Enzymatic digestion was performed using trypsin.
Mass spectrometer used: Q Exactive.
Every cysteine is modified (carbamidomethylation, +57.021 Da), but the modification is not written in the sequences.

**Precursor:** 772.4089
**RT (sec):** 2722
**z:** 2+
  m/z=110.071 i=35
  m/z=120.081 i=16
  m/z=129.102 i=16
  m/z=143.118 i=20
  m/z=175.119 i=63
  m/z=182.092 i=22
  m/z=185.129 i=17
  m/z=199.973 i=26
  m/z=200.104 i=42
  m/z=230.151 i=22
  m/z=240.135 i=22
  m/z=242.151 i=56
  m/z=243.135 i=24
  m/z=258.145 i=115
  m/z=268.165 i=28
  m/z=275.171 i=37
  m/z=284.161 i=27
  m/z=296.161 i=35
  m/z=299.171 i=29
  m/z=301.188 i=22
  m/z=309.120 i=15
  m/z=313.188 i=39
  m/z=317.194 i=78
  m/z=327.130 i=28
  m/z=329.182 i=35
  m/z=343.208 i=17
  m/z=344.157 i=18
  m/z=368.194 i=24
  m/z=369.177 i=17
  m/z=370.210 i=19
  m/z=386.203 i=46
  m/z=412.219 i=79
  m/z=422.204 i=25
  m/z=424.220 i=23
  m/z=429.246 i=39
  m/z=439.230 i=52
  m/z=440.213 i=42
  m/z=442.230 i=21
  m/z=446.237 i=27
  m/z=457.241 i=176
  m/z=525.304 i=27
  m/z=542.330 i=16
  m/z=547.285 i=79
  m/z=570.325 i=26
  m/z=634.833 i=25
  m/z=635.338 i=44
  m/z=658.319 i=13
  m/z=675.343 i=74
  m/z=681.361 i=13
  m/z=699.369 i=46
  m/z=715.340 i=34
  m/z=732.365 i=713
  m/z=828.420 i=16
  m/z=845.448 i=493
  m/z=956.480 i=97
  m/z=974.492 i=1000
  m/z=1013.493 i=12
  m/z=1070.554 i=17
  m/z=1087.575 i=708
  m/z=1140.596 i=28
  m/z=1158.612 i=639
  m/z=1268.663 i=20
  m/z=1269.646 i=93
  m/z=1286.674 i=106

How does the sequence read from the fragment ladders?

Precursor: m/z 772.4089; charge: 2+; neutral mass: 1542.803 Da.

y-ion ladder, read starting at the C-terminus, from H2O plus a proton (19.018):
y1 175.119: +156.101 = R
y3 317.194: +142.075 = a mass that would fit A + A
y4 446.237: +129.043 = E
y5 547.285: +101.048 = T
y6 675.343: +128.058 = Q
y7 732.365: +57.022 = G
y8 845.448: +113.083 = L/I
y9 974.492: +129.044 = E
y10 1087.575: +113.083 = L/I
y11 1158.612: +71.037 = A
y12 1286.674: +128.062 = Q
Last y ion to whole peptide (MH+): 257.14 = possibly E + K, or R + T

Beginning at a proton (1.007), read the b ions from the N-terminus:
b 258.145: +257.138 = possibly E + K, or R + T
b 386.203: +128.058 = Q
b 457.241: +71.038 = A
b 570.325: +113.084 = L/I
b 699.369: +129.044 = E

Putting the steps together: <gap 257.138>QALELGQTE<gap 142.075>R. This is not a full sequence. L stands for leucine or isoleucine, which have the same mass.

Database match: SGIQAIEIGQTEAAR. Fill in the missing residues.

SGI weighs 257.138, for the gap of 257.138.
AA weighs 142.074, for the gap of 142.075.
Peptide mass: 1542.800 Da (calculated).

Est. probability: 99%
Ions assigned: 175.119 = y1; 185.129 = int(AI); 200.104 = int(QA); 230.151 = a3; 240.135 = b3-H2O; 242.151 = int(IQ); 243.135 = int(IE); 258.145 = b3; 299.171 = int(GIQ); 313.188 = int(IQA); 317.194 = y3; 368.194 = b4-H2O; 369.177 = b4-NH3; 370.210 = int(GIQA); 386.203 = b4; 429.246 = a5; 439.230 = b5-H2O; 440.213 = b5-NH3; 442.230 = int(QAIE); 446.237 = y4; 457.241 = b5; 542.330 = a6; 547.285 = y5; 570.325 = b6; 634.833 = y12-H2O^2+; 658.319 = y6-NH3; 675.343 = y6; 681.361 = b7-H2O; 699.369 = b7; 715.340 = y7-NH3; 732.365 = y7; 828.420 = y8-NH3; 845.448 = y8; 956.480 = y9-H2O; 974.492 = y9; 1070.554 = y10-NH3; 1087.575 = y10; 1140.596 = y11-H2O; 1158.612 = y11; 1268.663 = y12-H2O; 1269.646 = y12-NH3; 1286.674 = y12